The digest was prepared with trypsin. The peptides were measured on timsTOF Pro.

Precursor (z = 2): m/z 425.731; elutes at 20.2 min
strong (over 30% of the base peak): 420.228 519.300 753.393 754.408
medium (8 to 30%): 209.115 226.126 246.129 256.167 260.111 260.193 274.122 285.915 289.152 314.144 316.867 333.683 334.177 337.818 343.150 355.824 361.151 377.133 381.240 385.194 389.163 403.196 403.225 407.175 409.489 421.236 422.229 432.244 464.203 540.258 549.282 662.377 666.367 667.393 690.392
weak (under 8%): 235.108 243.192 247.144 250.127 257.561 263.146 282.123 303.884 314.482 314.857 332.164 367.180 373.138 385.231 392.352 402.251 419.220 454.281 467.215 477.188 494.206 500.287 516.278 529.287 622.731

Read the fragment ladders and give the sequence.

The precursor, m/z 425.731 with charge state 2+, has neutral mass 849.447 Da.

Reading from the C-terminal end, the y series starts at water plus a proton (19.018):
y2 260.193: +241.175 = a gap (could be K + L/I, in either order)
y3 420.228: +160.035 = C(+57.02)
y4 519.300: +99.072 = V
y5 666.367: +147.067 = F
y6 753.393: +87.026 = S
Remainder from the last y ion to MH+: 97.06 = P

Putting the steps together: PSFVC[Carbamidomethyl]{241.175}. This is not a full sequence.

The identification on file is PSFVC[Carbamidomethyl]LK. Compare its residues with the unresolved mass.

LK accounts for the 241.175 gap (calc. 241.179).
The whole peptide comes to 849.442 Da, against 849.447 measured.

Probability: 98%
Identified fragments:
  260.193 y(2)
  314.144 b(3)-H2O
  332.164 b(3)
  333.683 y(5)^2
  334.177 internal-SFV
  403.196 y(3)-NH3
  407.175 internal-FVC[Carbamidomethyl]
  420.228 y(3)
  494.206 internal-SFVC[Carbamidomethyl]
  519.300 y(4)
  666.367 y(5)
  753.393 y(6)